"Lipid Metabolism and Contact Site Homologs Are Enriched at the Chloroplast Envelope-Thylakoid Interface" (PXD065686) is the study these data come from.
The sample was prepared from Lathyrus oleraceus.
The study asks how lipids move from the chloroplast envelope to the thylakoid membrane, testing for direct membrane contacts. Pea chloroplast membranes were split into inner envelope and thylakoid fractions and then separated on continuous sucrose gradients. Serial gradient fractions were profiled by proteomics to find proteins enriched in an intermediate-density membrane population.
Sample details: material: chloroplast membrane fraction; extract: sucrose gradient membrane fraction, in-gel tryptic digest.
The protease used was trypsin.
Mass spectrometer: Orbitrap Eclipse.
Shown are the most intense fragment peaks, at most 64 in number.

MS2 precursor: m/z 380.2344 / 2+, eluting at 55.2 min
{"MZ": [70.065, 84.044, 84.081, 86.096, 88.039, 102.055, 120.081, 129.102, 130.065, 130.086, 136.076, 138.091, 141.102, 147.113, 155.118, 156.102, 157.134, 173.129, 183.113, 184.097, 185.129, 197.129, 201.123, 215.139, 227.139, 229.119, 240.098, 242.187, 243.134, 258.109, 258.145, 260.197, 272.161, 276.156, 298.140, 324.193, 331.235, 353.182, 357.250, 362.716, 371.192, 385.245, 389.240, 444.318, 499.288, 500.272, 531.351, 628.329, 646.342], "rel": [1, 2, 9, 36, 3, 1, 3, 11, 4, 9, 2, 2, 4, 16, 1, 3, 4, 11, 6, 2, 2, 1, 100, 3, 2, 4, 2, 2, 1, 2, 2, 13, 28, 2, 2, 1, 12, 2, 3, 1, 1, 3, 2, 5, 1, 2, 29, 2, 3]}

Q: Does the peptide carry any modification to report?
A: No, none.

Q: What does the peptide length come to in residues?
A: It has 7 residues.

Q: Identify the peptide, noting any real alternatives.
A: DLSLAIK - 98%

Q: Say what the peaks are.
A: 84.081 Imm-K-NH3, 86.096 Imm-L/I, 88.039 a1, 129.102 y1-H2O, 130.086 y1-NH3, 147.113 y1, 157.134 LA-CO internal, 185.129 LA internal, 201.123 a2, 229.119 b2, 242.187 y2-H2O, 260.197 y2, 272.161 SLA internal, 298.140 b3-H2O, 331.235 y3, 385.245 LSLA internal, 444.318 y4, 500.272 b5, 531.351 y5

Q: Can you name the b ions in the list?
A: b2 and b5.

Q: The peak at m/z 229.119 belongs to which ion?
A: The peak at m/z 229.119 is the ion b2, which here means the first 2 residues (DL), charge 1+.

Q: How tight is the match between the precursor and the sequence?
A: theoretical_mz=380.2342; error=+0.6 ppm.